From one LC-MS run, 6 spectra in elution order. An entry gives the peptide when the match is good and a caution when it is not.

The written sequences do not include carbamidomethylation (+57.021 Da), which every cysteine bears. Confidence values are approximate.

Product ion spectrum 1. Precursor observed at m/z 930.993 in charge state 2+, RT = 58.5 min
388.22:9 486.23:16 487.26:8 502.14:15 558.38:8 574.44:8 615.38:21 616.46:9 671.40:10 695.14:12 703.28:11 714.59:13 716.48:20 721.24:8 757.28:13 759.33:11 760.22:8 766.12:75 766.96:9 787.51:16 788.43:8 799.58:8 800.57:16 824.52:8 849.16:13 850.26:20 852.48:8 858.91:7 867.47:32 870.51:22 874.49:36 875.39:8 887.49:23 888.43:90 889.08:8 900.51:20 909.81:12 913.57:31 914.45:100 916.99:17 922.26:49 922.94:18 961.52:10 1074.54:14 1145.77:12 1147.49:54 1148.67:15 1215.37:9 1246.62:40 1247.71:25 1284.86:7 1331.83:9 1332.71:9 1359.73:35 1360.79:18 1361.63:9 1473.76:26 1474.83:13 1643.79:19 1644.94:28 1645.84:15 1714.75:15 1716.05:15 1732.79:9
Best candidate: no reliable match
Precursor neutral mass: 1859.971 Da

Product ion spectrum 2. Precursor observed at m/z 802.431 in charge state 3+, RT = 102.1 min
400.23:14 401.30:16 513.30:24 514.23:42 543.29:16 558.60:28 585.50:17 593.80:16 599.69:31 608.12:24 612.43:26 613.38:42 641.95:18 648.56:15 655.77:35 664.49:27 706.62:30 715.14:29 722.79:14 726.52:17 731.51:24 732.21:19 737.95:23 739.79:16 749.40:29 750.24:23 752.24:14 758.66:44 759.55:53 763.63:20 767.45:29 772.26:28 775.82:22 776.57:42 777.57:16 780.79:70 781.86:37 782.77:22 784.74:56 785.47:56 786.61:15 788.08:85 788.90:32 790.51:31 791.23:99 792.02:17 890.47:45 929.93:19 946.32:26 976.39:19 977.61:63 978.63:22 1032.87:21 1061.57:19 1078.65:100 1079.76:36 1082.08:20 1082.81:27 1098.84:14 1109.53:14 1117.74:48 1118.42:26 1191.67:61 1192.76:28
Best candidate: [Carbamyl]-KAVIERFNNVLTSNGAEITGTK, probability 0.75 or K[Carbamyl]AVIERFNNVLTSNGAEITGTK, probability 0.15
The peaks do not settle the modification site.
Species: Bacillus subtilis
Precursor neutral mass: 2404.271 Da
Peak identities for the leading candidate:
1078.65 → y11
977.61 → y10
1191.67 → y12
1117.74 → y21++
890.47 → y9
758.66 → b13++
776.57 → y8
715.14 → b12++
558.60 → b9++
1192.76 → y12 iso1
664.49 → b11++
608.12 → b10++ or y17+++
978.63 → y10 iso1
1032.87 → y19++
1082.08 → y20++
976.39 → y18++
1061.57 → y11-NH3
777.57 → y8 iso1
648.56 → y6

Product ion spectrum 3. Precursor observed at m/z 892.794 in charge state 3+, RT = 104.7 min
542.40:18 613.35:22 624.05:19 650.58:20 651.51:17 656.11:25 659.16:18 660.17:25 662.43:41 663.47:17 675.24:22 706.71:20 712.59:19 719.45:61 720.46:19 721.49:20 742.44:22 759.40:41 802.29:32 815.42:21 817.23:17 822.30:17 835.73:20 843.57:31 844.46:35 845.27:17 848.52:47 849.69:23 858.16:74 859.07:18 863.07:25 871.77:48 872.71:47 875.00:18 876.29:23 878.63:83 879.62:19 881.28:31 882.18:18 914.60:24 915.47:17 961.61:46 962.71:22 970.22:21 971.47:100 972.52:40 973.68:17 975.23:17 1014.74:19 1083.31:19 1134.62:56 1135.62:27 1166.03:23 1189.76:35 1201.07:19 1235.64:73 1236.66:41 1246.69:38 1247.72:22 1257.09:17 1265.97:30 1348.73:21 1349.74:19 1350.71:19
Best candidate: QCRTNVPNIYAIGDIIEGPPLAHK, probability 0.80
Precursor neutral mass: 2675.360 Da
Peak identities:
719.45 → y7
848.52 → y8
961.61 → y9
662.43 → y6
759.40 → b6
1246.69 → y12
1189.76 → y11
802.29 → b14++
1265.97 → b23++ or y23-H2O++
849.69 → y8 iso1
962.71 → y9 iso1
1247.72 → y12 iso1
720.46 → y7 iso1
624.05 → y12++ or b10++
542.40 → b9++
663.47 → y6 iso1

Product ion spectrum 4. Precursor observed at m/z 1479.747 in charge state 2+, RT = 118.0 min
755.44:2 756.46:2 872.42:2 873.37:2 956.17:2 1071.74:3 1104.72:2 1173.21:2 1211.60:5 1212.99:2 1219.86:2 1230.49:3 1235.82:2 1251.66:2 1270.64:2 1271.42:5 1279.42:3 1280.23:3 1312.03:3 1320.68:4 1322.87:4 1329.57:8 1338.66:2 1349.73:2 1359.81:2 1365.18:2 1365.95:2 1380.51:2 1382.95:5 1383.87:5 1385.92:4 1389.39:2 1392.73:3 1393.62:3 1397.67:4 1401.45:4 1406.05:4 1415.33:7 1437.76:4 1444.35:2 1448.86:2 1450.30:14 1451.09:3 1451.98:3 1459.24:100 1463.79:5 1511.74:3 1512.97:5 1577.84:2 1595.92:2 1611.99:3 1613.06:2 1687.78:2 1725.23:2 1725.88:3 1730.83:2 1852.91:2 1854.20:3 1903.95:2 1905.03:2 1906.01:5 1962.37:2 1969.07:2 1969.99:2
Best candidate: not identified
Precursor neutral mass: 2957.479 Da

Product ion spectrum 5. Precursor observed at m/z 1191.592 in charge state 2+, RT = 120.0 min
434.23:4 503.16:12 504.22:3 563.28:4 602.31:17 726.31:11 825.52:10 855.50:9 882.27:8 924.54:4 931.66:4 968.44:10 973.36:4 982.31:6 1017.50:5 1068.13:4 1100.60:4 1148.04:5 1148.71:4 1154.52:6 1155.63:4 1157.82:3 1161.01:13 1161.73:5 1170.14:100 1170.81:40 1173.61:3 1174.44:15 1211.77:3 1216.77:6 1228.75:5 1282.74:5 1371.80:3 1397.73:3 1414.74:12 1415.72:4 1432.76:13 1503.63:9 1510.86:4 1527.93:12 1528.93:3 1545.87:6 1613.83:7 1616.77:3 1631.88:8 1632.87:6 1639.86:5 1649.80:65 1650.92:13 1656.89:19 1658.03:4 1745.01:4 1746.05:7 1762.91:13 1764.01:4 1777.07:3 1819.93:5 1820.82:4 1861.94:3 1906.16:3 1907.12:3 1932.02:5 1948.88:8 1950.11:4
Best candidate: [Carbamyl]-GFTATVIPNRGAWLEYETDAK, probability 0.85
PTMs: carbamylation on the N-terminus
Calculated monoisotopic mass: 2381.1652 Da
Cleavages seen: 12 of 20
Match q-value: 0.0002
Species: Bacillus subtilis
Precursor neutral mass: 2381.169 Da
Peak identities:
1649.80 → y14
1656.89 → b15
602.31 → b6-H2O
1762.91 → y15
1650.92 → y14 iso1
503.16 → b5-H2O
1527.93 → b14
1414.74 → b13
726.31 → y6
825.52 → y14++
968.44 → y8
855.50 → y7
1631.88 → y14-H2O
1948.88 → b17
1154.52 → y9
1228.75 → b12
1819.93 → b16
1932.02 → b17-NH3
1282.74 → y11
1639.86 → b15-NH3
1017.50 → y18++
434.23 → y4
1100.60 → b10
1068.13 → y19++
1510.86 → b14-NH3
1658.03 → b15 iso1
1764.01 → y15 iso1
1745.01 → y15-H2O
1415.72 → b13 iso1
563.28 → y5
931.66 → y16++
1155.63 → y9 iso1
1820.82 → b16 iso1
1397.73 → b13-NH3
1861.94 → y16
1211.77 → b12-NH3
1528.93 → b14 iso1

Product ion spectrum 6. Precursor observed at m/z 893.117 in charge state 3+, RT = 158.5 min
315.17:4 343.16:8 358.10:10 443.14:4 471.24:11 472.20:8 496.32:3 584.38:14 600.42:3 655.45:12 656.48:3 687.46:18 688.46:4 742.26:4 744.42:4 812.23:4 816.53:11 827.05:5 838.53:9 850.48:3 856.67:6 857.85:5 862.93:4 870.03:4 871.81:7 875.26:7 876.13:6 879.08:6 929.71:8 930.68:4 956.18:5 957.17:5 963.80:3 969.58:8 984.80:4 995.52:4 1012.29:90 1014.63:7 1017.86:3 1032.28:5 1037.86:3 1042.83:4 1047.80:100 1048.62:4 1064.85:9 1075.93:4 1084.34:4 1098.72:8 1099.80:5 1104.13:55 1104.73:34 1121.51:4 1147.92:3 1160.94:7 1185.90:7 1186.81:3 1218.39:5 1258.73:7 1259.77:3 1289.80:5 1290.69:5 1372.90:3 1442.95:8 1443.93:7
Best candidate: [Carbamyl]-AGADIIAPSNMMDGFVTVIREALDK, probability 0.35
Precursor neutral mass: 2676.329 Da
Peak identities:
1047.80 → y19++
1012.29 → y18++
1104.13 → y20++
584.38 → b6
655.45 → b7
471.24 → b5
358.10 → b4
1160.94 → y21++
1290.69 → y11
1218.39 → y22++
862.93 → y15++
656.48 → b7 iso1
963.80 → y17++

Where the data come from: The origin of the sample is Bacillus subtilis subsp. subtilis str. 168. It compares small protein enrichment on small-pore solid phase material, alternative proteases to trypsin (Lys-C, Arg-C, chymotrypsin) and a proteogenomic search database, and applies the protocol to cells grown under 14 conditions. Experimental condition: strain: 168 trp+; material: cells; extract: Lys-C digest; method: LTQ Orbitrap Elite, CID. Enzyme: trypsin. Fragmented by CID. Fragment m/z values are accurate only to about 0.5.